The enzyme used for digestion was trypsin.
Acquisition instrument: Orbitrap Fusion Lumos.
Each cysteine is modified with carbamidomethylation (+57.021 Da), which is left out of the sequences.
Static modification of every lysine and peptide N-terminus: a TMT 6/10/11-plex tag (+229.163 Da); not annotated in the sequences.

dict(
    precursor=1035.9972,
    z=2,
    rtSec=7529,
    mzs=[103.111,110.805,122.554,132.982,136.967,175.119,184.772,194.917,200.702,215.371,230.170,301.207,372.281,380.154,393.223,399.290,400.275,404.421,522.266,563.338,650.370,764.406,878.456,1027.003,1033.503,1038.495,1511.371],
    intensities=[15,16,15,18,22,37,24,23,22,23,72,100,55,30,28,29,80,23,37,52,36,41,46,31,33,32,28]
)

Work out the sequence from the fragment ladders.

The 2+ precursor at m/z 1035.9972 corresponds to a neutral mass of 2069.980 Da.

Beginning at water plus a proton (19.018), read the y ions from the C-terminus:
y1 175.119: +156.101 = R
y3 393.223: +218.104 = possibly A + F
y4 522.266: +129.043 = E
y 1033.503: +511.237 = a stretch of undetermined residues
Between the last y ion and the whole peptide (MH+): 1037.48 = a stretch of undetermined residues

b-ion series, N-terminus onward, starting at 1.007 (a proton):
b1 301.207: +300.200 = A with the terminal +229.16
b2 400.275: +99.068 = V
b3 563.338: +163.063 = Y
b4 650.370: +87.032 = S
b5 764.406: +114.036 = N
b6 878.456: +114.050 = N
b7 1038.495: +160.039 = C(+57.02)

Partial sequence: AVYSNNC[gap 511.237]E[gap 218.104]R.

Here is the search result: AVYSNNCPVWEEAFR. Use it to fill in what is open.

PVWE accounts for the 511.237 gap (calc. 511.243).
AF accounts for the 218.104 gap (calc. 218.106).
Its calculated mass is 2069.983 Da, and the precursor gives 2069.980.

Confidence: high
Fragment annotation: b(1) = 301.21; b(2) = 400.28; whole tag = 230.17; a(2) = 372.28; b(3) = 563.34; b(6) = 878.46; b(5) = 764.41; y(4) = 522.27; y(1) = 175.12; b(4) = 650.37; y(8) = 1033.50; b(7) = 1038.50; y(3) = 393.22